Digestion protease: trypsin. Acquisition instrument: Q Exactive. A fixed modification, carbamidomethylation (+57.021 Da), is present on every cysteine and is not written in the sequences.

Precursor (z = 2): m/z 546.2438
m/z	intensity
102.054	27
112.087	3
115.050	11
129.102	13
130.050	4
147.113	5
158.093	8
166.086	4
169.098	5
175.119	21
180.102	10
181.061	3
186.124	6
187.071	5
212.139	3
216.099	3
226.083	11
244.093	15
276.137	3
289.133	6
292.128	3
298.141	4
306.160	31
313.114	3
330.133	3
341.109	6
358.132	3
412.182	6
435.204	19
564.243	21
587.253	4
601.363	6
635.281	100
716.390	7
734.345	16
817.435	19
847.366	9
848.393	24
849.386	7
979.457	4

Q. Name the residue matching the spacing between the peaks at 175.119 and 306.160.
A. Gap: 131.041 | Match: methionine (M) | Residue mass: 131.040

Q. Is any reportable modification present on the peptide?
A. No reportable modification.

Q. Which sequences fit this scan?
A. GGENVAEEMR
How sure: very high, 99%

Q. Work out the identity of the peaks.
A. immonium E 102.054, immonium R-NH3 112.087, b2 115.050, y1-NH3 158.093, y1 175.119, internal GE 187.071, a3 216.099, b3-H2O 226.083, b3 244.093, y2-NH3 289.133, y2 306.160, b4-NH3 341.109, b4 358.132, y3 435.204, y4 564.243, y5 635.281, y6 734.345, y7 848.393

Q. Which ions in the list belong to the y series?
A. y1, y2, y3, y4, y5, y6 and y7.